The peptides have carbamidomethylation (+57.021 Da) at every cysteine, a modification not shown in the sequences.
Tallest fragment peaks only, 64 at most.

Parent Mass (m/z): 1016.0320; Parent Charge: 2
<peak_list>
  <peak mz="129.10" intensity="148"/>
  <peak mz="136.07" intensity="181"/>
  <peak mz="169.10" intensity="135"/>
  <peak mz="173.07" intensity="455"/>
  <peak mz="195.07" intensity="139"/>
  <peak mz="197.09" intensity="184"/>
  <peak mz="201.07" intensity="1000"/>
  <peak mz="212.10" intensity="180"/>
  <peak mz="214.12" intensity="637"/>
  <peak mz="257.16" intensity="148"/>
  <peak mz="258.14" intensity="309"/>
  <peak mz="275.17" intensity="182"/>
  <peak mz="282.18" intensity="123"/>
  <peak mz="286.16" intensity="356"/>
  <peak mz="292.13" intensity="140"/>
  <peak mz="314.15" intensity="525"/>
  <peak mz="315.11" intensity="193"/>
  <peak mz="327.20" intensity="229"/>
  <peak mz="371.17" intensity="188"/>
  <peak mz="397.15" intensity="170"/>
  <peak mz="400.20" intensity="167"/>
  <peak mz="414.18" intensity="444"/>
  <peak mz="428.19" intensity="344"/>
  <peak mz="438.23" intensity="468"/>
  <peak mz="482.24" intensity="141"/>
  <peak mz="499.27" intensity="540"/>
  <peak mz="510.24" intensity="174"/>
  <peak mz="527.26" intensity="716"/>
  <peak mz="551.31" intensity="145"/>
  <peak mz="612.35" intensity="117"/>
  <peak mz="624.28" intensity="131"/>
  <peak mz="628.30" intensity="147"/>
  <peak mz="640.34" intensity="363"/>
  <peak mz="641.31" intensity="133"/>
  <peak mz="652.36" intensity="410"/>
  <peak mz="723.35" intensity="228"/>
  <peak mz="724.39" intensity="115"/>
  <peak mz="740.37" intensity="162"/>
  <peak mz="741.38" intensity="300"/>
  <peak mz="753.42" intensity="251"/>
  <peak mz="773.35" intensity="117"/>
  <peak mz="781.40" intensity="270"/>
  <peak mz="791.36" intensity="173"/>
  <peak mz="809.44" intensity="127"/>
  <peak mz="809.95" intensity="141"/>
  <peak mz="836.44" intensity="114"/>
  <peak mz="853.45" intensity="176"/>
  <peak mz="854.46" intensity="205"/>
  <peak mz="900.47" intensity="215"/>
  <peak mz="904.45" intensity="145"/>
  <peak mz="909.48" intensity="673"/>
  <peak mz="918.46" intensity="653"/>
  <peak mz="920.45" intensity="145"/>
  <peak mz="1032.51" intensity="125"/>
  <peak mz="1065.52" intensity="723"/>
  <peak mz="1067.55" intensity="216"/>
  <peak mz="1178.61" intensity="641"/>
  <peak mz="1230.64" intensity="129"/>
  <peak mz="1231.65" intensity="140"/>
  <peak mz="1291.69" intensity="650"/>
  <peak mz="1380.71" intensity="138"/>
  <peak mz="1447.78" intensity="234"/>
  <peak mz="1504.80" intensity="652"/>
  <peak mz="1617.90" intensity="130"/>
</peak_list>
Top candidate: (ac)-NPCIGGVILFHETLYQK
Confidence: good
Theoretical neutral mass: 2030.0295 Da | Precursor mass error: +9.8 ppm | Explained intensity: 45% | Backbone bonds with an ion: 12 of 16 | Protein: Fructose-bisphosphate aldolase A (ALDOA, P04075) | Position in protein: 71-87 | Taxon: Homo sapiens | Precursor neutral mass: 2030.049 Da | Residues the ladder does not order: N1-C3, G6-V7, Q16-K17
Explained peaks:
mz,ion
129.10,y1-H2O
136.07,immonium Y
214.12,int. GGV
257.16,y2-H2O
258.14,y2-NH3
275.17,y2
327.20,int. IGGV
371.17,int. PCI
414.18,int. FHE
428.19,int. PCIG
438.23,y3
551.31,y4
652.36,y5
724.39,y12 2+
781.40,y6
809.44,y14 2+
809.95,y14 2+ M+1
918.46,y7
1065.52,y8
1178.61,y9
1291.69,y10
1447.78,y12
1504.80,y13
1617.90,y14

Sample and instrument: Species sampled: Homo sapiens. The fragments were produced by HCD.